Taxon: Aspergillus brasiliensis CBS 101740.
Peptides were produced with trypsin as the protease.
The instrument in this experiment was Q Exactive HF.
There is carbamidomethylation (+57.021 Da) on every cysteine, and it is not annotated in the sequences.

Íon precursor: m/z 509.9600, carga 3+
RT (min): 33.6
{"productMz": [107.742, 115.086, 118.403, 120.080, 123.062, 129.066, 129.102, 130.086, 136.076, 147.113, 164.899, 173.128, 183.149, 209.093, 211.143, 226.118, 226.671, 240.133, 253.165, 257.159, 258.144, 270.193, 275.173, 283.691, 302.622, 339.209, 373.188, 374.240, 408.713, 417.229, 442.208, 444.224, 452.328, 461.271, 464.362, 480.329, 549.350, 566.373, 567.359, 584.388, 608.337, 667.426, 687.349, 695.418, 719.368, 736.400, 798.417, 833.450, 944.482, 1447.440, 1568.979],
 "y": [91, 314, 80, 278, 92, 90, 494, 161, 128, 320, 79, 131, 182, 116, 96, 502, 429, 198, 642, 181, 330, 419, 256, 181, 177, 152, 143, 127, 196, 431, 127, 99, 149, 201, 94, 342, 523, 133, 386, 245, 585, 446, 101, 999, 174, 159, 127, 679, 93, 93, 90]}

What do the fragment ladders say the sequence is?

In neutral form, the 3+ precursor at m/z 509.9600 has a mass of 1526.858 Da.

y ions in order from the C-terminus, measured from water plus a proton (19.018):
y1 147.113: +128.095 = K
y2 275.173: +128.060 = Q
y3 374.240: +99.067 = V
y4 461.271: +87.031 = S
y5 608.337: +147.066 = F
y6 736.400: +128.063 = Q
y7 833.450: +97.050 = P
Gap between the last y ion and the whole peptide (MH+): 694.42 = a stretch that the mass alone does not identify

Here is the b series, read from the N-terminus and starting from a proton (1.007):
b2 270.193: +269.186 = possibly L/I + R (order not shown)
b4 480.329: +210.136 = possibly L/I + P (order not shown)
b5 567.359: +87.030 = S
b6 695.418: +128.059 = Q

Combined: [gap 269.186][gap 210.136]SQPQFSVQK. These steps give only the mass of each gap.

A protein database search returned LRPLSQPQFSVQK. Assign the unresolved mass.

LR accounts for the 269.186 gap (calc. 269.185).
PL accounts for the 210.136 gap (calc. 210.137).
Calculated mass 1526.857 Da; observed 1526.858 Da.

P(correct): 0.99
Peak identities: 695.418 = b6, 833.450 = y7, 253.165 = b2-NH3, 608.337 = y5, 549.350 = b5-H2O, 226.118 = internal QP, 129.102 = y1-H2O, 667.426 = a6, 417.229 = y7^2, 270.193 = b2, 567.359 = b5, 480.329 = b4, 258.144 = y2-NH3, 147.113 = y1, 120.080 = imm F, 275.173 = y2, 461.271 = y4, 408.713 = y7-NH3^2, 183.149 = internal PL-CO, 257.159 = y2-H2O, 719.368 = y6-NH3, 130.086 = y1-NH3, 736.400 = y6, 339.209 = b6-H2O^2, 373.188 = internal PQF, 374.240 = y3, 687.349 = internal PQFSVQ, 211.143 = internal PL, 944.482 = y8-NH3